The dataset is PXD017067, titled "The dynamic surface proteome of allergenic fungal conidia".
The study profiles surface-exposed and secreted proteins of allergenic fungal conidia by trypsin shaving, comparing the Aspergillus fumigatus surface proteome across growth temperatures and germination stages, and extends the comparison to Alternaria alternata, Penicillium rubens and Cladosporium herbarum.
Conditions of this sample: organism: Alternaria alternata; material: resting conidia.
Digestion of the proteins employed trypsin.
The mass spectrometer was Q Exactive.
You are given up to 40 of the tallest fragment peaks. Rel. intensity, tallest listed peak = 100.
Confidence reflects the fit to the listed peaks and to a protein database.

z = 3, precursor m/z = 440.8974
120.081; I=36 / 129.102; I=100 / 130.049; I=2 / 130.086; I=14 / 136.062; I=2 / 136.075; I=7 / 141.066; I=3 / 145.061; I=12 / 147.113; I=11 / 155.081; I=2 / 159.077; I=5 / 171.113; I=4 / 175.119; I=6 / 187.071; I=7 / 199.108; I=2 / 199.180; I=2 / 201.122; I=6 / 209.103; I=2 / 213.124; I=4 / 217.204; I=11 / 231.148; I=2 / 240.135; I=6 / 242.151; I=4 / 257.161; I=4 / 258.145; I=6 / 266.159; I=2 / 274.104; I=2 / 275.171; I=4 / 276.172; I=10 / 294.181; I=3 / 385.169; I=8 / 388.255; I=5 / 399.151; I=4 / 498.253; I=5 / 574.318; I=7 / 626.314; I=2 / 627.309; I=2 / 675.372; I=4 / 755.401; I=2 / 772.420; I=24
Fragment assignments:
- y1-H2O, 129.102
- imm. F, 120.081
- y7, 772.420
- y1-NH3, 130.086
- b2, 145.061
- y1, 147.113
- internal PTGE, 385.169
- y5, 574.318
- y2-NH3, 258.145
- internal PTGEL, 498.253
- y3, 388.255
- y2, 275.171
- y6, 675.372
- y2-H2O, 257.161
- internal PTGELQ, 626.314
- y7-NH3, 755.401
- b3, 274.104
Top candidate: SGEFKPTGELQK
Conf.: 99%
Monoisotopic mass: 1319.6721 Da
Precursor error: -1.3 ppm
Intensity explained: 72%
Cleavages seen: 8 of 11
Peptide ends: one end was not made by the enzyme
Residues whose order the peaks leave open: S1-G2, F4-K5, G8-E9